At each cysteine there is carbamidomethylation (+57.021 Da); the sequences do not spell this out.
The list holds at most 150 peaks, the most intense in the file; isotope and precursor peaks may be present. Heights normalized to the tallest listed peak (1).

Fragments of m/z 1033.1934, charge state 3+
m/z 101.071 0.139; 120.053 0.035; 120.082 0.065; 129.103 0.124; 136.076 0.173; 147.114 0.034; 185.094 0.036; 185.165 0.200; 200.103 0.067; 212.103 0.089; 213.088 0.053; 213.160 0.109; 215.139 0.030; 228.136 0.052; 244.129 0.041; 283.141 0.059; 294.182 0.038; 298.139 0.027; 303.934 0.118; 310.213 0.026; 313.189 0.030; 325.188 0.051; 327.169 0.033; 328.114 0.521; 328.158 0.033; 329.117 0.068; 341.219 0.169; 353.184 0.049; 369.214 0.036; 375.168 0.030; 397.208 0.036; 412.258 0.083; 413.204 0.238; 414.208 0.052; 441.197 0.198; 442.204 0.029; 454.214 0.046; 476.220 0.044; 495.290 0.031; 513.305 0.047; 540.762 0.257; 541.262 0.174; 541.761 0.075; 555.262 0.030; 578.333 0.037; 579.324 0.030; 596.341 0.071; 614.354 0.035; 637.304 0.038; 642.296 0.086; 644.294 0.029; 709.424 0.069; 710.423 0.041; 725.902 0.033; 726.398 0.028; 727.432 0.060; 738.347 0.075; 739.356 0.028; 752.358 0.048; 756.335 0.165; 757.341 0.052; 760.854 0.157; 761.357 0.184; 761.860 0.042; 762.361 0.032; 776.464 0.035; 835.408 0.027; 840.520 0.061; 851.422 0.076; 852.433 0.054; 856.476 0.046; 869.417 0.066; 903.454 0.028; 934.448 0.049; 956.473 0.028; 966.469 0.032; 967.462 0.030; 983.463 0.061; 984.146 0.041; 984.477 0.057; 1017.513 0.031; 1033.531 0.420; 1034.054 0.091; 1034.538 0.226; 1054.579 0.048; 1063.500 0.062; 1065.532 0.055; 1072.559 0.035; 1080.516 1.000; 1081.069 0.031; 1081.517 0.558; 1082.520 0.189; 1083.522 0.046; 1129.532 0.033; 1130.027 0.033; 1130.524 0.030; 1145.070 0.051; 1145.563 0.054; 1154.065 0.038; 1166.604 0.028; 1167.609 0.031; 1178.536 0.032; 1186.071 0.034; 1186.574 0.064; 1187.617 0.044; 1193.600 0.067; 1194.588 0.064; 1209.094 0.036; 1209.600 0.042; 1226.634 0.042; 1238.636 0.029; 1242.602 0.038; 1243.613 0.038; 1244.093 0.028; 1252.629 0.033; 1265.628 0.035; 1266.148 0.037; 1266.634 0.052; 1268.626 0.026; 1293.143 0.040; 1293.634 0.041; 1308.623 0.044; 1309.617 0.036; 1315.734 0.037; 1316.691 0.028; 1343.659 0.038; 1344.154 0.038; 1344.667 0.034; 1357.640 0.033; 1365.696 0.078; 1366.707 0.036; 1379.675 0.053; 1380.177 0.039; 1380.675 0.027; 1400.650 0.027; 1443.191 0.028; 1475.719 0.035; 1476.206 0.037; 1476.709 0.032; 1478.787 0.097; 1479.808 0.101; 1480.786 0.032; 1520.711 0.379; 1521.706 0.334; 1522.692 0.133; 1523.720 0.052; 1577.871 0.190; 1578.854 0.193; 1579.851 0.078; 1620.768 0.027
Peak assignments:
y(9)+: 1080.52
y(9)+ isotope: 1081.52
int. PDD: 328.11
y(13)+: 1520.71
y(13)+ isotope: 1521.71
y(9)++: 540.76
a(2)+: 185.17
int. PDDI: 441.20
b(14)+: 1577.87
y(9)+ 2nd isotope: 1082.52
y(13)++ isotope: 761.36
y(9)++ isotope: 541.26
Imm-Y: 136.08
b(3)+: 341.22
y(6)+: 756.34
y(13)++: 760.85
Imm-Q: 101.07
y(1)-H2O+: 129.10
b(2)+: 213.16
b(13)+: 1478.79
int. PN: 212.10
y(5)+: 642.30
b(4)+: 412.26
y(7)-H2O+: 851.42
y(9)++ 2nd isotope: 541.76
b(6)-H2O+: 596.34
b(7)-H2O+: 709.42
int. PDD isotope: 329.12
int. QA: 200.10
y(10)+: 1193.60
y(7)+: 869.42
Imm-F: 120.08
y(20)++ isotope: 1186.57
y(9)-NH3+: 1063.50
b(8)+: 840.52
y(8)+: 983.46
b(7)+: 727.43
y(7)-H2O+ isotope: 852.43
int. PD: 213.09
int. VQ: 228.14
y(6)+ isotope: 757.34
int. IPN: 325.19
y(13)-NH3++: 752.36
b(5)+: 513.31
y(9)+ 3rd isotope: 1083.52
y(3)+: 454.21
b(11)+: 1187.62
int. TMDK: 476.22
y(11)+: 1308.62
y(13)++ 2nd isotope: 761.86
int. DK: 244.13
y(22)++ isotope: 1293.63
b(7)-H2O+ isotope: 710.42
y(22)++: 1293.14
y(23)++: 1343.66
y(2)+: 294.18
y(21)++: 1242.60
y(23)++ isotope: 1344.15
b(12)+: 1315.73
int. PD-CO: 185.09
y(11)+ isotope: 1309.62
b(6)+: 614.35
y(20)++: 1186.07
y(1)+: 147.11
y(19)++: 1129.53
y(19)++ isotope: 1130.03
y(13)++ 3rd isotope: 762.36
b(5)-H2O+: 495.29
int. TL: 215.14
int. MDK: 375.17
y(19)++ 2nd isotope: 1130.52
y(4)+: 555.26
int. PDDI isotope: 442.20
y(25)++: 1443.19
Candidate peptides:
1) IVQATTLLTMDKYVPDDIPNINSTCFK | confident
Mods: only the fixed ones
Elemental formula: C137H221N33O44S2
Monoisotopic mass: 3096.5512 Da
Precursor error: +2.3 ppm
Matched intensity: 66%
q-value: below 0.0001
Organism: Mus musculus
Residues whose order the peaks leave open: I1-V2, T9-D11, P15-D16

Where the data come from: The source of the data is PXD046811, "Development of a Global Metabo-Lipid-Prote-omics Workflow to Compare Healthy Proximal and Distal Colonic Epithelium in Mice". The material is from Mus musculus. Conditions of this sample: genotype: wild type; health: healthy. The proteins underwent trypsin digestion. The fragmentation method was HCD, and the measurements were made on Q Exactive HF-X.